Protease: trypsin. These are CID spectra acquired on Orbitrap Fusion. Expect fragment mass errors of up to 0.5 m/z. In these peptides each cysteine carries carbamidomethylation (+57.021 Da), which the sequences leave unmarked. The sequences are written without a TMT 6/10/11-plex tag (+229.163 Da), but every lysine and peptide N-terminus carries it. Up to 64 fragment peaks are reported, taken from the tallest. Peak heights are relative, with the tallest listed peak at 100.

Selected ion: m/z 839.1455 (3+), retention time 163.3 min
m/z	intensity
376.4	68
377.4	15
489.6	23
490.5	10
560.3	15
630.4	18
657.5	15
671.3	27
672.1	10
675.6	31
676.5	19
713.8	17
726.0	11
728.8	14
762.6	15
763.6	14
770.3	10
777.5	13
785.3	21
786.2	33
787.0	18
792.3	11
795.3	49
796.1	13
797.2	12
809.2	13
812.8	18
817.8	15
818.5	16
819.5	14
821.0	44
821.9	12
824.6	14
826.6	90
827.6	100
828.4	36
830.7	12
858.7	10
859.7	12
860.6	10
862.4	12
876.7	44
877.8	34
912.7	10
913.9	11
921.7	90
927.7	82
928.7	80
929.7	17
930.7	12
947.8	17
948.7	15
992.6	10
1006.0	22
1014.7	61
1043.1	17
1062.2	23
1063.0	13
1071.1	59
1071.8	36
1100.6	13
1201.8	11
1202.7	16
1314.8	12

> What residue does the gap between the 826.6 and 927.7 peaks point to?
The residue mass of threonine (T) is 101.0, which matches the gap of 101.1.

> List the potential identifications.
SLILAVTPANMDLANSDALK (99%)

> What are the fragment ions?
y1 (376.4); y1 M+1 (377.4); y2 (489.6); y2 M+1 (490.5); y4-H2O (657.5); b11++ (671.3); y4 (675.6); b12++ (728.8); y5 (762.6); b13++ (785.3); y13++ (795.3); b6 (826.6); y6 (876.7); b7 (927.7); y7 (947.8)

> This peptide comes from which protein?
Dynamin-2 (Dnm2, P39054), residues 169 to 188.

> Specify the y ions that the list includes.
y1, y2, y4, y5, y6, y7 and y13.

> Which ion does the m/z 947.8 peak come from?
You are looking at y7 at m/z 947.8, which corresponds to the last 7 residues (ANSDALK), charge 1+.

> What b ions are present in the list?
b6, b7, b11, b12 and b13.